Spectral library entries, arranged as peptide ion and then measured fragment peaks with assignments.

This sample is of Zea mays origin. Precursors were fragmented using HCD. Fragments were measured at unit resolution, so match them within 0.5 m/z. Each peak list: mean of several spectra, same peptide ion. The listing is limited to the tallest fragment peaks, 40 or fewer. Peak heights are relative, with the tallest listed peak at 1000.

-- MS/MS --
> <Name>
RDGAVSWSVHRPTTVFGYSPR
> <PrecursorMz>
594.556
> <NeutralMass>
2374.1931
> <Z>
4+
#m/e | Rel. Int. | annotation
359.27 | 171 | y3
499.35 | 255 | b5
568.45 | 144 | b6-18
579.39 | 702 | y5
580.42 | 199 | y5 isotope
586.39 | 419 | b6
587.40 | 110 | b6 isotope
726.50 | 613 | y6
727.48 | 222 | y6 isotope
730.47 | 74 | 
759.22 | 417 | y13^2
760.20 | 86 | 
767.20 | 414 | b14-18^2
772.52 | 112 | b7
776.18 | 240 | b14^2
802.76 | 1000 | y14^2
803.70 | 292 | 
825.67 | 399 | b15^2
826.63 | 108 | 
831.54 | 46 | a8
841.51 | 109 | b8-18
859.49 | 114 | b8
860.50 | 59 | b8 isotope
895.75 | 224 | y15^2
896.65 | 76 | 
927.74 | 90 | b17^2
939.24 | 184 | y16^2
1124.66 | 150 | y10
1125.66 | 80 | y10 isotope
Reliability: confident, 99%

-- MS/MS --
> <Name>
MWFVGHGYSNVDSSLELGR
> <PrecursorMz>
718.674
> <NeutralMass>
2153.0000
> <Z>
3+
#m/e | Rel. Int. | annotation
135.99 | 209 | imm(Y)
143.17 | 57 | 
159.10 | 117 | imm(W)
169.14 | 75 | 
175.13 | 123 | y1
183.20 | 61 | 
186.17 | 60 | 
187.15 | 60 | 
214.20 | 68 | y2-18
245.19 | 61 | 
290.15 | 164 | a2
318.21 | 103 | b2
321.89 | 144 | 
345.32 | 84 | y3
432.32 | 82 | 
474.33 | 110 | y4
516.36 | 190 | 
545.41 | 105 | y10^2
587.44 | 81 | y5
625.59 | 86 | 
639.76 | 72 | b11^2
642.48 | 1000 | 
643.48 | 241 | 
674.53 | 99 | y6
713.52 | 340 | 
714.49 | 88 | 
761.50 | 216 | y7
762.55 | 58 | y7 isotope
792.59 | 66 | 
876.58 | 364 | y8
877.58 | 140 | y8 isotope
905.59 | 64 | b16^2
990.61 | 159 | b18^2
992.76 | 68 | 
1021.35 | 81 | 
1061.63 | 57 | 
1179.64 | 75 | b10
1249.68 | 56 | 
1278.72 | 118 | b11
1279.73 | 63 | b11 isotope
Reliability: confident, 99%

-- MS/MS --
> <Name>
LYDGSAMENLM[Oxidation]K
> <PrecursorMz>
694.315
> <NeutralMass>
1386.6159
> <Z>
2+
#m/e | Rel. Int. | annotation
129.31 | 201 | 
130.19 | 87 | 
135.96 | 1000 | imm(Y)
143.09 | 71 | 
147.15 | 136 | y1
159.18 | 85 | 
173.24 | 69 | 
175.24 | 116 | 
186.20 | 80 | 
199.13 | 66 | 
204.19 | 78 | 
249.21 | 732 | a2
277.22 | 115 | b2
279.16 | 93 | 
294.24 | 130 | y2
407.28 | 72 | y3
457.32 | 75 | 
500.64 | 64 | 
504.44 | 65 | y4-17
521.37 | 144 | y4
650.42 | 108 | y5
662.62 | 104 | 
676.48 | 65 | 
685.32 | 65 | p-18^2
686.05 | 161 | 
717.51 | 110 | 
781.42 | 200 | y6
788.50 | 146 | 
852.41 | 167 | y7
875.53 | 81 | 
932.52 | 173 | 
939.55 | 68 | y8
947.52 | 65 | 
996.51 | 177 | y9
997.48 | 69 | y9 isotope
1030.66 | 64 | 
1047.58 | 382 | 
1048.51 | 126 | 
1111.55 | 412 | y10
1112.60 | 137 | y10 isotope
Reliability: confident, 99%

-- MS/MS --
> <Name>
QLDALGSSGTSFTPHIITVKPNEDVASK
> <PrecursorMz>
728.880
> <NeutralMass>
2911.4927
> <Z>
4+
#m/e | Rel. Int. | annotation
129.55 | 406 | 
196.24 | 171 | 
197.19 | 412 | 
214.23 | 394 | a2
225.18 | 203 | b2-17
235.19 | 357 | 
300.23 | 148 | 
339.26 | 176 | b3-18
340.25 | 517 | b3-17
341.24 | 167 | 
357.26 | 154 | b3
383.25 | 211 | 
404.38 | 212 | y4
410.27 | 197 | b4-18
411.28 | 497 | b4-17
428.32 | 149 | b4
430.45 | 202 | y8^2
550.32 | 186 | y15^3
650.95 | 181 | y12^2
707.65 | 220 | y13^2
708.67 | 182 | 
720.28 | 158 | 
724.62 | 184 | p-18^4
776.25 | 243 | y14^2
824.74 | 1000 | y15^2
825.72 | 252 | 
859.53 | 779 | y8
860.51 | 334 | y8 isotope
875.35 | 319 | y16^2
948.83 | 370 | y17^2
987.64 | 242 | y9
992.27 | 600 | y18^2
993.22 | 193 | 
1042.82 | 204 | y19^2
1071.34 | 341 | y20^2
1114.90 | 194 | y21^2
1186.87 | 235 | y23^2
1187.73 | 296 | y11
1300.77 | 284 | y12
1301.80 | 164 | y12 isotope
Reliability: confident, 99%

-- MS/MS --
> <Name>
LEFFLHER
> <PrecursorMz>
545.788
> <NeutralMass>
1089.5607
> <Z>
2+
#m/e | Rel. Int. | annotation
129.49 | 372 | 
130.14 | 150 | 
136.01 | 413 | 
137.23 | 185 | 
147.14 | 213 | 
159.14 | 161 | 
171.06 | 135 | 
173.10 | 330 | 
175.15 | 508 | y1
185.29 | 138 | 
215.14 | 544 | a2
243.17 | 494 | b2
262.22 | 157 | 
267.25 | 274 | 
304.21 | 202 | y2
351.33 | 133 | y5^2
381.24 | 154 | 
390.19 | 159 | b3
424.15 | 132 | 
424.86 | 304 | y6^2
441.23 | 399 | y3
442.14 | 131 | y3 isotope
446.34 | 133 | 
480.37 | 186 | 
489.43 | 139 | y7^2
532.43 | 146 | 
554.40 | 642 | y4
555.44 | 158 | y4 isotope
601.36 | 267 | 
602.47 | 139 | 
610.39 | 201 | 
647.49 | 159 | 
700.54 | 132 | 
701.47 | 712 | y5
702.49 | 198 | y5 isotope
757.47 | 197 | 
764.41 | 192 | 
848.55 | 1000 | y6
849.51 | 358 | y6 isotope
977.57 | 235 | y7
Reliability: confident, 99%